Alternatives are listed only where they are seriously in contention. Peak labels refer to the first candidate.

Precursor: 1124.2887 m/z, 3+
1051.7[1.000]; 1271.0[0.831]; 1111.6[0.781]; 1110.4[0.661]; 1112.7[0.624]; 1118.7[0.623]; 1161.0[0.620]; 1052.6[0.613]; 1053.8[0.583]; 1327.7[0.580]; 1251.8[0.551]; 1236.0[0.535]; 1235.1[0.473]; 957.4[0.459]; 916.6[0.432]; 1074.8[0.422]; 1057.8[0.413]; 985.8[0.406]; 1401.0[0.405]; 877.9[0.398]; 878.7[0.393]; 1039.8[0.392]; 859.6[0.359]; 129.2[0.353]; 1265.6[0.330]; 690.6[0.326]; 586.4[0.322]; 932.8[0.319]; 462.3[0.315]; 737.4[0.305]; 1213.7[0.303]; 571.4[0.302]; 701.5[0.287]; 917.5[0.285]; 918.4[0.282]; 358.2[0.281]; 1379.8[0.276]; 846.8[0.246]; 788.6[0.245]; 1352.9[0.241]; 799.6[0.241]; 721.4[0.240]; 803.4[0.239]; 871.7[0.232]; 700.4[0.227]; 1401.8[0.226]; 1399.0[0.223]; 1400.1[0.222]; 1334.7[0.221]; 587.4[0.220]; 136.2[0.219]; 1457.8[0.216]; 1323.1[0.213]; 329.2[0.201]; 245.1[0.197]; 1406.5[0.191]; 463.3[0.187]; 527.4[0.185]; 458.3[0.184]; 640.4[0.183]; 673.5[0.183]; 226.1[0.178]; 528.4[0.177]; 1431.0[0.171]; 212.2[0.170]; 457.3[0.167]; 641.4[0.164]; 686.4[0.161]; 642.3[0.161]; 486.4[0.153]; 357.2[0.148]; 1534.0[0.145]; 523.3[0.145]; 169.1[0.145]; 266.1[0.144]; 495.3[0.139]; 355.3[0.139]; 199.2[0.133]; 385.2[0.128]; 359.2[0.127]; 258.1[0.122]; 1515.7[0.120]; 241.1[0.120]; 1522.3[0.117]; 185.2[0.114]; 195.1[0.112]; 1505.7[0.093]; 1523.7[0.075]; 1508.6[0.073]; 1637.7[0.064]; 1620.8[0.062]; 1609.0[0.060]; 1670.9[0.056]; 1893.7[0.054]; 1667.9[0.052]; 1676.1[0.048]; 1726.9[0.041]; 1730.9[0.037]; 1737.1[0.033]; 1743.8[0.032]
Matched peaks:
129.2 y1-H2O
329.2 b3
457.3 y4
458.3 b4
571.4 b5
690.6 y13++
700.4 b6-H2O
701.5 b6-NH3
1039.8 b9
1051.7 y10
1052.6 y10 M+1
1057.8 y29+++
1110.4 y21++
1118.7 precursor-H2O+++
1161.0 b21++
1235.1 y23++
1251.8 y12
1265.6 b11
1271.0 y24++
1323.1 b24++
1327.7 y25++
1334.7 b12-H2O
1352.9 b12
1379.8 y13
1401.0 y26++
1457.8 b27++ or y27++
1522.3 y28++
1676.1 b15-NH3
Suggested sequence: SLQELFLAHILSPWGAEVKAEPVEVVAPRGK (confidence 99%)
Explained intensity: 41% | Bonds covered: 16 of 30 | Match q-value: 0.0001 | Protein's organism: Homo sapiens

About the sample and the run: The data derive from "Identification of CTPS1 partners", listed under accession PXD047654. Sample: Homo sapiens. Sample conditions: strain: HEK293T; material: cells; extract: GFP-Trap immunoprecipitate, on-bead tryptic digest. The digest was prepared with trypsin. Run on Orbitrap Fusion, fragmented with HCD. The fragment scans are low resolution (about ±0.5 m/z).